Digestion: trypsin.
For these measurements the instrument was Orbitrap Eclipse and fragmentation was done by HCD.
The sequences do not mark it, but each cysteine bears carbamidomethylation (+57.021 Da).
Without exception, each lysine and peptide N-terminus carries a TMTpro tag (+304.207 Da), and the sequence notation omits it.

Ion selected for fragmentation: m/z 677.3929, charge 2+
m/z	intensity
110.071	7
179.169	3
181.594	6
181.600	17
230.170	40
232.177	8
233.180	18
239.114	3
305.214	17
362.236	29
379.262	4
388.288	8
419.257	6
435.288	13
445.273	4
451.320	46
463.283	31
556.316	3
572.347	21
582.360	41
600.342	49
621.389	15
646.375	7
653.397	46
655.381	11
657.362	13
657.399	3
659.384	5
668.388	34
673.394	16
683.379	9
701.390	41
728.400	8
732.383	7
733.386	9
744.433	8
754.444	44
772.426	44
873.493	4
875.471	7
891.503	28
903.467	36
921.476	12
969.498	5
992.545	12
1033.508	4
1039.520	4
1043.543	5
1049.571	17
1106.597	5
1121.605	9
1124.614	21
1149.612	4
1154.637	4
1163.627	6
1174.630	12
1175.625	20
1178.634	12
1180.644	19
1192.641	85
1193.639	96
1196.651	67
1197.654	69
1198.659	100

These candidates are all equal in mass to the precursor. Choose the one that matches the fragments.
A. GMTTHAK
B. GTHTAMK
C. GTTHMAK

Selected: B, GTHTAMK. The number of matched b and y ions is 4 for A, 12 for B and 8 for C.

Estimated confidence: confident
Fragment annotation:
600.342 b_3
451.320 y_1
653.397 y_3
772.426 b_5
754.444 y_4
582.360 y_2
701.390 b_4
903.467 b_6
668.388 p-H2O²⁺
463.283 b_2
362.236 b_1
891.503 y_5
572.347 a_3
305.214 tag ion
673.394 a_4
435.288 a_2
992.545 y_6
683.379 b_4-H2O
744.433 a_5
875.471 a_6
110.071 immonium H
873.493 y_5-H2O
445.273 b_2-H2O